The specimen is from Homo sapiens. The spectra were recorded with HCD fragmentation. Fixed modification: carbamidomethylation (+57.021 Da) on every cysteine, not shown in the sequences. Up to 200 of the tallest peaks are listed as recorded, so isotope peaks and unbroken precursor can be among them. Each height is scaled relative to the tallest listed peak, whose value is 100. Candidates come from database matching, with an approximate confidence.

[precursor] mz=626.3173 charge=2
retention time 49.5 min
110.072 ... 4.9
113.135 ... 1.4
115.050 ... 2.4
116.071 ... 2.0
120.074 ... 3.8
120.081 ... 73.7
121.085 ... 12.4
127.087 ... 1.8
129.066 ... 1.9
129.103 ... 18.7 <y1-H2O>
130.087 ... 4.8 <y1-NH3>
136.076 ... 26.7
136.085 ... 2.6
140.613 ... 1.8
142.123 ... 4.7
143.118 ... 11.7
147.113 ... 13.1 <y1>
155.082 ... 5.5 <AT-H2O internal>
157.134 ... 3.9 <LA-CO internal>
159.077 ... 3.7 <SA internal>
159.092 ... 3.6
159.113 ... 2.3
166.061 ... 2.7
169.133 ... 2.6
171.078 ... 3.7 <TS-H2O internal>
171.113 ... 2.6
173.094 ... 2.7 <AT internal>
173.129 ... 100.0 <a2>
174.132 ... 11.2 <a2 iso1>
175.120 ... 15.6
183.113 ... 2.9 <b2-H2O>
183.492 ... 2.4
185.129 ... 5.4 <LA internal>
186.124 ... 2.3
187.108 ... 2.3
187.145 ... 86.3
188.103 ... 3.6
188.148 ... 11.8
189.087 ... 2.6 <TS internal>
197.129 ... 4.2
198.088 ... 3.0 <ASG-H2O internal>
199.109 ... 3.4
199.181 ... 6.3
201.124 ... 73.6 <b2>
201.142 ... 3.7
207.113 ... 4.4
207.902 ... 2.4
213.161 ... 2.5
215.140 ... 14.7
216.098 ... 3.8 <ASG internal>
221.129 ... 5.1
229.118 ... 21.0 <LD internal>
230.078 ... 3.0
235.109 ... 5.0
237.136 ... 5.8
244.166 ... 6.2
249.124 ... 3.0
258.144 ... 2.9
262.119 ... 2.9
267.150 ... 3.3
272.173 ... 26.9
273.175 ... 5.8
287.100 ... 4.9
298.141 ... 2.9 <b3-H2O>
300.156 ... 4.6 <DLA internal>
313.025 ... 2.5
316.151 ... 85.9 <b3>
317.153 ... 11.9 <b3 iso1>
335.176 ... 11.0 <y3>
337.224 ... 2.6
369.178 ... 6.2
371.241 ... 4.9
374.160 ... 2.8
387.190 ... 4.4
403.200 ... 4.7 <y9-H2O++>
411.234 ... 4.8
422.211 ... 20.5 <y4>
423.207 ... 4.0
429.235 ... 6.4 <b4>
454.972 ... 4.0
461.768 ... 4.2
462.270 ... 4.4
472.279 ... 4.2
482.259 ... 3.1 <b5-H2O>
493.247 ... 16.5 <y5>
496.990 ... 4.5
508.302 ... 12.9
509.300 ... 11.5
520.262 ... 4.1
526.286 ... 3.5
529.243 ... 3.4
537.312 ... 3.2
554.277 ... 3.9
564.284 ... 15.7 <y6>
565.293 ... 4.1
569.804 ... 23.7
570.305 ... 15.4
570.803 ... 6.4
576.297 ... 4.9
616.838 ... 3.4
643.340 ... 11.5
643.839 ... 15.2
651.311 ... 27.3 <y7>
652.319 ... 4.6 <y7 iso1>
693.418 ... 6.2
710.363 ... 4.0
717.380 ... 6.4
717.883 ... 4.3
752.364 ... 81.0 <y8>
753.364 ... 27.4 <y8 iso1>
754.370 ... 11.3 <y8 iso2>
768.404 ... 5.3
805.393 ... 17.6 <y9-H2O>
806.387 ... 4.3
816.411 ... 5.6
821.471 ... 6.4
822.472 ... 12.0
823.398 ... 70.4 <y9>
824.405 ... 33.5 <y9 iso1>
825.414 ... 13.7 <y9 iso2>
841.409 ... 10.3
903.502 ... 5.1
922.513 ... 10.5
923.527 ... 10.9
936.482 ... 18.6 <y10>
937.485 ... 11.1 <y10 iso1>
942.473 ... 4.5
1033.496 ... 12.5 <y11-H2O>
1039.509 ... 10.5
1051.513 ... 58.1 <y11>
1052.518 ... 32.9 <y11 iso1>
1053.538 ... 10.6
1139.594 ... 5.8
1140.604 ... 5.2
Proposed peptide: SLDLATSAASGMK (prob. 99%)
PTMs: none | Calculated mass: 1250.6177 Da | Share of listed intensity explained: 55% | Cleavages seen: 10 of 12 | Organism: Homo sapiens | Neutral mass: 1250.620 Da | Stretches of unproven order: S1-L2, G11-M12